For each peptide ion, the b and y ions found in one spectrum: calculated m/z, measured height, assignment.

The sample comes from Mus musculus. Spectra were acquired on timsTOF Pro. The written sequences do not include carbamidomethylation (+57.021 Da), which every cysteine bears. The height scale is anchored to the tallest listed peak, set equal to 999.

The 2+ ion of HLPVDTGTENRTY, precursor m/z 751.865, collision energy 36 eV
447.271 : 806 "b4"
553.273 : 758 "y4"
562.298 : 693 "b5"
663.346 : 919 "b6"
941.432 : 741 "y8"
950.458 : 306 "b9"
1056.459 : 999 "y9"

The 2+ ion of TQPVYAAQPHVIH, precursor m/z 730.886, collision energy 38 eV
327.166 : 258 "b3"
368.229 : 384 "y3"
426.235 : 478 "b4"
505.288 : 340 "y4"
589.298 : 307 "b5"
602.341 : 999 "y5"
660.335 : 110 "b6"
730.399 : 225 "y6"
731.372 : 143 "b7"
801.437 : 511 "y7"
872.474 : 241 "y8"
1035.537 : 368 "y9"
1093.542 : 241 "b10"

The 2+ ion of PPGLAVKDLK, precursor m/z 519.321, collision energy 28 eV
375.224 : 518 "y3"
436.255 : 432 "b5"
503.319 : 292 "y4"
535.324 : 213 "b6"
602.387 : 360 "y5"
663.419 : 414 "b7"
673.424 : 451 "y6"
778.446 : 999 "b8"
786.508 : 445 "y7"
843.530 : 926 "y8"
891.530 : 908 "b9"
940.583 : 944 "y9"

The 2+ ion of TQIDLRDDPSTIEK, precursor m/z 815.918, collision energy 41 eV
389.239 : 471 "y3"
458.225 : 432 "b4"
674.372 : 999 "y6"
842.437 : 720 "b7"
904.426 : 509 "y8"
957.464 : 519 "b8"
1060.527 : 279 "y9"

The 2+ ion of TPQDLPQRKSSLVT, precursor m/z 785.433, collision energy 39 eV
442.193 : 618 "b4"
555.277 : 605 "b5"
652.330 : 263 "b6"
780.389 : 434 "b7"
790.478 : 579 "y7"
918.537 : 749 "y8"
1015.589 : 999 "y9"
1064.585 : 118 "b9"

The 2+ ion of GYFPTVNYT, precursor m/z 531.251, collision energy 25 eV
368.160 : 481 "b3"
397.172 : 405 "y3"
465.213 : 57 "b4"
566.261 : 212 "b5"
597.288 : 250 "y5"
665.329 : 165 "b6"
694.341 : 999 "y6"
779.372 : 391 "b7"
841.409 : 302 "y7"
942.436 : 236 "b8"

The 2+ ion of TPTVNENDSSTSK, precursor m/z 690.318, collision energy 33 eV
300.155 : 500 "b3"
335.193 : 663 "y3"
399.224 : 534 "b4"
422.225 : 525 "y4"
509.257 : 525 "y5"
513.267 : 500 "b5"
624.284 : 362 "y6"
642.309 : 629 "b6"
738.326 : 465 "y7"
756.352 : 594 "b7"
867.369 : 258 "y8"
871.379 : 344 "b8"
981.412 : 999 "y9"
1045.443 : 474 "b10"
1080.480 : 930 "y10"

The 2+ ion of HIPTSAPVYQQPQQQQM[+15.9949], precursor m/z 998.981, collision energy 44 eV
422.170 : 342 "y3"
449.251 : 241 "b4"
536.283 : 187 "b5"
550.229 : 202 "y4"
607.320 : 509 "b6"
678.288 : 74 "y5"
775.340 : 999 "y6"
803.441 : 455 "b8"
903.399 : 233 "y7"
966.504 : 253 "b9"
1031.458 : 124 "y8"
1094.563 : 307 "b10"

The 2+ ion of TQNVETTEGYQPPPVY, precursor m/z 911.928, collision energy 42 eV
344.156 : 177 "b3"
378.202 : 808 "y3"
443.225 : 342 "b4"
475.255 : 355 "y4"
572.267 : 440 "b5"
572.308 : 999 "y5"
673.315 : 223 "b6"
700.366 : 191 "y6"
774.363 : 427 "b7"
903.405 : 171 "b8"
960.427 : 361 "b9"

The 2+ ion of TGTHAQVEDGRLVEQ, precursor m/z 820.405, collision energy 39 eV
375.187 : 985 "y3"
397.183 : 999 "b4"
468.220 : 903 "b5"
596.279 : 438 "b6"
695.347 : 410 "b7"
701.394 : 753 "y6"
816.421 : 260 "y7"
824.390 : 534 "b8"
939.417 : 260 "b9"
945.464 : 848 "y8"

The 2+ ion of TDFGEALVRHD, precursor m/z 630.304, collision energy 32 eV
364.150 : 193 "b3"
421.172 : 264 "b4"
427.205 : 419 "y3"
526.273 : 999 "y4"
550.214 : 345 "b5"
621.251 : 433 "b6"
639.357 : 848 "y5"
710.394 : 577 "y6"
734.336 : 334 "b7"
833.404 : 144 "b8"
839.437 : 668 "y7"
896.458 : 802 "y8"
989.505 : 310 "b9"
1043.527 : 665 "y9"

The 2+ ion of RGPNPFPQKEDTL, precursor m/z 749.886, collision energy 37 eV
425.226 : 783 "b4"
477.219 : 263 "y4"
522.278 : 560 "b5"
605.314 : 412 "y5"
669.347 : 999 "b6"
733.373 : 364 "y6"
766.399 : 61 "b7"
830.425 : 472 "y7"
894.458 : 851 "b8"
977.494 : 196 "y8"
1022.553 : 317 "b9"
1074.547 : 128 "y9"

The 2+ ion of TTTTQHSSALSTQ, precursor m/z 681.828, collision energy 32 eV
335.156 : 637 "y3"
448.240 : 670 "y4"
519.277 : 999 "y5"
606.309 : 867 "y6"
670.315 : 527 "b6"
693.341 : 220 "y7"
757.348 : 560 "b7"
844.380 : 450 "b8"
915.417 : 593 "b9"
958.459 : 220 "y9"
1028.501 : 527 "b10"
1059.506 : 516 "y10"

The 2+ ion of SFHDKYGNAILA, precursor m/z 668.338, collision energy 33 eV
316.223 : 631 "y3"
372.167 : 174 "b3"
487.194 : 236 "b4"
615.289 : 481 "b5"
721.388 : 259 "y7"
778.352 : 443 "b6"
835.373 : 221 "b7"
849.483 : 325 "y8"
949.416 : 325 "b8"
964.510 : 302 "y9"
1020.453 : 999 "b9"
1101.569 : 221 "y10"